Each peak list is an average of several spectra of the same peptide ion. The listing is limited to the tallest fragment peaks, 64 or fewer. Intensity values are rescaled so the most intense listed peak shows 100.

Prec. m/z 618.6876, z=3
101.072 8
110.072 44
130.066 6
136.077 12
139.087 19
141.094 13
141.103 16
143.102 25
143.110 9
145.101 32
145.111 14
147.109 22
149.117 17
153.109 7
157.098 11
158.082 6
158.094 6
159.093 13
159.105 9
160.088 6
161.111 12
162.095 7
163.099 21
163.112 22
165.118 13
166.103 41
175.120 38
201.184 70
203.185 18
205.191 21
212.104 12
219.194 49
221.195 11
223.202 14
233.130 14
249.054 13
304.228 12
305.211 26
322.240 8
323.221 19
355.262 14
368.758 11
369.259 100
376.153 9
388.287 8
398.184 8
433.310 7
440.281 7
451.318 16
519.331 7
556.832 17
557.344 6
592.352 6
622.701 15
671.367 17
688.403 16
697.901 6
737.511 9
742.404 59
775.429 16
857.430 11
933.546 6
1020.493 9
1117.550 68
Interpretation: (+304.21)-K(+304.21)PYDAPNWVR
Match probability: 0.99
Modifications: an iTRAQ 8-plex tag on the N-terminus and an iTRAQ 8-plex tag on K1
Elemental formula: C72[13C]14H132N22[15N]2O21
Bonds covered: 7 of 9
Source protein: Cyclic di-GMP-binding protein (bcsB, P37652)
Protein positions: 356-365
Fragment annotation:
175.120 → y1
671.367 → y5
742.404 → y6
857.430 → y7
1020.493 → y8
1117.550 → y9
737.511 → b1
369.259 → b1^2
556.832 → b4^2
592.352 → b5^2
697.901 → b7^2
158.094 → y1-NH3
376.153 → PYD internal
398.184 → PNW internal
136.077 → Y immonium
159.093 → W immonium
305.211 → cleaved tag

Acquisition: The specimen is from Escherichia coli. Which fragmentation method? HCD.